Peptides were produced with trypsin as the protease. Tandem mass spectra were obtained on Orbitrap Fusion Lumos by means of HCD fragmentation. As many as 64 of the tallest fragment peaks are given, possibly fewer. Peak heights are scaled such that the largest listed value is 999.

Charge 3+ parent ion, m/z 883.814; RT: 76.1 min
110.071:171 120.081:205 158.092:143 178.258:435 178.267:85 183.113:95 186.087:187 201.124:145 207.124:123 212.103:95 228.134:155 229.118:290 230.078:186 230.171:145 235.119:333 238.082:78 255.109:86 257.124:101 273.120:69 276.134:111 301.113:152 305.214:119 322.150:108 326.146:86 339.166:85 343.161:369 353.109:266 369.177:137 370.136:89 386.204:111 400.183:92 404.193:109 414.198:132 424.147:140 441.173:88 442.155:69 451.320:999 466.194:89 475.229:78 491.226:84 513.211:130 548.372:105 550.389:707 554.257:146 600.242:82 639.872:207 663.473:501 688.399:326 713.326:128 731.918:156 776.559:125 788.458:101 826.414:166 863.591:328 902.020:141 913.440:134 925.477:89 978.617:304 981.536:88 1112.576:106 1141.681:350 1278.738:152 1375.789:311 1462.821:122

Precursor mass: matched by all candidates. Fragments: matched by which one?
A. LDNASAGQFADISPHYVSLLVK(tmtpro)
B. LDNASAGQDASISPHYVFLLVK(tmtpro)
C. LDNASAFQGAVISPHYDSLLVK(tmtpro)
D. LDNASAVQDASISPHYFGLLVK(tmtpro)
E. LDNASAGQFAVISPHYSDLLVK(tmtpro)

LDNASAFQGAVISPHYDSLLVK(tmtpro), option C. The b and y ion matches total 8 for A, 7 for B, 18 for C, 7 for D and 16 for E.

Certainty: confident, 99%
Assigned peaks:
451.32  y1
550.39  y2
663.47  y3
776.56  y4
863.59  y5
978.62  y6
1141.68  y7
1278.74  y8
639.87  y8²⁺
1375.79  y9
688.40  y9²⁺
1462.82  y10
731.92  y10²⁺
788.46  y11²⁺
902.02  y14²⁺
229.12  b2
343.16  b3
414.20  b4
554.26  b6-H2O
201.12  a2
386.20  a4
158.09  int(NA-CO)
186.09  int(NA)
207.12  int(PH-CO)
228.13  int(GAV)
230.08  int(DN)
235.12  int(PH)
255.11  int(NAS-H2O)
257.12  int(QGA)
273.12  int(NAS)
276.13  int(FQ)
301.11  int(DNA)
322.15  int(SPH)
404.19  int(AFQG)
513.21  int(PHYD)
600.24  int(PHYDS)
713.33  int(PHYDSL)
110.07  immonium H
120.08  immonium F
305.21  intact tag